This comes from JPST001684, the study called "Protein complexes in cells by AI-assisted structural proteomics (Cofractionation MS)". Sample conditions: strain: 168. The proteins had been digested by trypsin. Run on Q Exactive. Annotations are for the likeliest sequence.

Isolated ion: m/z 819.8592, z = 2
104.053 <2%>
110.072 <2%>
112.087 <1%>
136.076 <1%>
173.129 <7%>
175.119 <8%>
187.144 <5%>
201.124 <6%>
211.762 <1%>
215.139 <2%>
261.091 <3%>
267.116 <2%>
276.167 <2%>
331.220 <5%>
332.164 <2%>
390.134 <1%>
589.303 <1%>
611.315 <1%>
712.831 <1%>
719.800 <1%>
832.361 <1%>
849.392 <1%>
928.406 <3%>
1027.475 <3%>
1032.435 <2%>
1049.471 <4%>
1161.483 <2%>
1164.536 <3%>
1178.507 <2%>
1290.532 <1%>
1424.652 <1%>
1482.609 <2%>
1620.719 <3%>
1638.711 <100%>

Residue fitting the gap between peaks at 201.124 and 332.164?
Observed difference: 131.040. Matching residue: methionine (M). Residue mass: 131.040.

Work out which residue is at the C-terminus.
That is arginine (R).

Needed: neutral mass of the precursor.
(m/z − 1.00728) × 2 = 1637.704 Da.

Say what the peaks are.
175.119 y1 +R | 331.220 y2 +R | 589.303 y4 +EE | 849.392 y6 +ME | 1049.471 y8 +AE | 1178.507 y9 +E | 719.800 y11^2 +ME | 201.124 b2 +SL | 332.164 b3 +M | 832.361 y6-NH3 | 1032.435 y8-NH3 | 1161.483 y9-NH3 | 1290.532 y10-NH3 | 173.129 a2 | 1638.711 parent | 390.134 MEE internal | 104.053 imm(M) | 112.087 imm(R-NH3)

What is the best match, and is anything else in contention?
SLMEEAEMEEERR
Est. probability: 99%

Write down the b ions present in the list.
b2 and b3.

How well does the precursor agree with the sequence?
We calculate m/z 819.8585, so the error is +0.8 ppm.